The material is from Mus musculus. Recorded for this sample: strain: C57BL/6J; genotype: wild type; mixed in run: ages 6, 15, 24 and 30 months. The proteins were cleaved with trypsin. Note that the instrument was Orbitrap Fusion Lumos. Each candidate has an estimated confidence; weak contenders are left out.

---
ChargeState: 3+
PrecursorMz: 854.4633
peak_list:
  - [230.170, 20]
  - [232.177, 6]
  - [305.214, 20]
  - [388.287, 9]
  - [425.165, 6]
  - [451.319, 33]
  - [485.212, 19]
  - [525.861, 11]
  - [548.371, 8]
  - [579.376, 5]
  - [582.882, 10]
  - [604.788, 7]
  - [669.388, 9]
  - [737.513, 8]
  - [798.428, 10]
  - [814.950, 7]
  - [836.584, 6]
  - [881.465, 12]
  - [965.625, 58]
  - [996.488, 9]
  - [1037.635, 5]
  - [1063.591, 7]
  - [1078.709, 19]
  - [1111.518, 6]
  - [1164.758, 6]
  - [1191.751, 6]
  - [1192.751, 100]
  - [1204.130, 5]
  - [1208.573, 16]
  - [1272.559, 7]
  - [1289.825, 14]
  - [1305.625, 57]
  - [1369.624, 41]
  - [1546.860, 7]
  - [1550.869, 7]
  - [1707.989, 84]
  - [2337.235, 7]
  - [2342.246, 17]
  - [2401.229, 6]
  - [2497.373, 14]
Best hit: (+304.21)-K(+304.21)VEINPPDDM(+15.99)EW(+31.99)K(+304.21) (confidence 80%); alternatively (+304.21)-K(+304.21)VEINPP(+15.99)DDMEW(+31.99)K(+304.21) (confidence 10%)
Neutral mass: 2560.368 Da
Labelled peaks (best match):
ion	m/z
b5+	1192.751
b3+	965.625
y8-CH4SO+	1305.625
y8+	1369.624
y1+	451.319
whole tag	305.214
b4+	1078.709
y7-CH4SO+	1208.573
y4-CH4SO+	881.465
y3+	798.428
y2+	669.388
y5-CH4SO+	996.488
b1+	737.513
int PPDD	425.165
y6-CH4SO+	1111.518
b2+	836.584
a5+	1164.758